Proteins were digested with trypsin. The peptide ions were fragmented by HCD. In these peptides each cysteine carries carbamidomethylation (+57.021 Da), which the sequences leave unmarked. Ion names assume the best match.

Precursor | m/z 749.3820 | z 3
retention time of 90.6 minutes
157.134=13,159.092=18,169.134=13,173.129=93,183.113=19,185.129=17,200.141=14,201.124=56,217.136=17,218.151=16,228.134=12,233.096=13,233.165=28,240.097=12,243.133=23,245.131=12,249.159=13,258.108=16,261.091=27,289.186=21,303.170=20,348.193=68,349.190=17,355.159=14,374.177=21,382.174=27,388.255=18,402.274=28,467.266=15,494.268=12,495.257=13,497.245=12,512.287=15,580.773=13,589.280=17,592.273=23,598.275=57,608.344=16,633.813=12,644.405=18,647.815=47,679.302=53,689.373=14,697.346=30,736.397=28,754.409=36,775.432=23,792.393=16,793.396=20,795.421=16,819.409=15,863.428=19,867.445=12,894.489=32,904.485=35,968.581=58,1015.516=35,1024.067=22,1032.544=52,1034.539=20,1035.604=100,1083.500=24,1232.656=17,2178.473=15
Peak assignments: 218.151 = y2 +AK | 289.186 = y3 +A | 402.274 = y4 +L | 644.405 = y6 +LE | 775.432 = y7 +M | 904.485 = y8 +E | 1032.544 = y9 +Q | 1232.656 = y11 +SI | 228.134 = b2 +QV | 512.287 = b6 | 754.409 = b8 +LE | 201.124 = y2-NH3 | 1015.516 = y9-NH3 | 382.174 = b5-NH3 | 494.268 = b6-H2O | 495.257 = b6-NH3 | 608.344 = b7-NH3 | 736.397 = b8-H2O | 867.445 = b9-H2O | 1083.500 = b11-H2O | 200.141 = a2 | 374.177 = LEM internal
Rank 1: QVGGGLLEMESIQEMLELAAK
Match probability: 0.90
Elemental formula: C96H164N24O33S2
Cleavages seen: 11 of 20
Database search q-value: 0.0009